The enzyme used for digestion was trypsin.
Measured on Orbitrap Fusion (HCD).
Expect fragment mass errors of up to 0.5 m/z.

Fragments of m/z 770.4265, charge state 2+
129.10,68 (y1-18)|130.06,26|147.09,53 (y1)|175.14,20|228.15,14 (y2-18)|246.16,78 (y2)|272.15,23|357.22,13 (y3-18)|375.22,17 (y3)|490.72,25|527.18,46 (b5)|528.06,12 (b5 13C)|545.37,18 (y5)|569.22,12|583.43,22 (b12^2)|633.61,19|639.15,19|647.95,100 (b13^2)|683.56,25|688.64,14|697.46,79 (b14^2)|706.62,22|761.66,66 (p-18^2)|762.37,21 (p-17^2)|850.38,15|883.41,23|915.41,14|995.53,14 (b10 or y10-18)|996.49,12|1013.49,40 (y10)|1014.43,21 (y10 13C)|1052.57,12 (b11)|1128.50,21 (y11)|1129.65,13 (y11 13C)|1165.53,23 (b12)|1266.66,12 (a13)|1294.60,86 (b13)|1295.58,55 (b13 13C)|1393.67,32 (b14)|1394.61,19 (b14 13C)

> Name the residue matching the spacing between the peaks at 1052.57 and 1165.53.
gap=112.96; residue=leucine or isoleucine (L/I); residue mass=113.08

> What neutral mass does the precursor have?
Result 1538.838 Da; calc: (m/z − 1.00728) × 2.

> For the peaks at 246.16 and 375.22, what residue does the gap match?
A gap of 129.06 fits glutamate (E), residue mass 129.04.

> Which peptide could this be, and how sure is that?
(pyro)-QATKDAGRIAGLEVK [0.99]

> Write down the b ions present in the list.
b5, b11, b12, b13 and b14.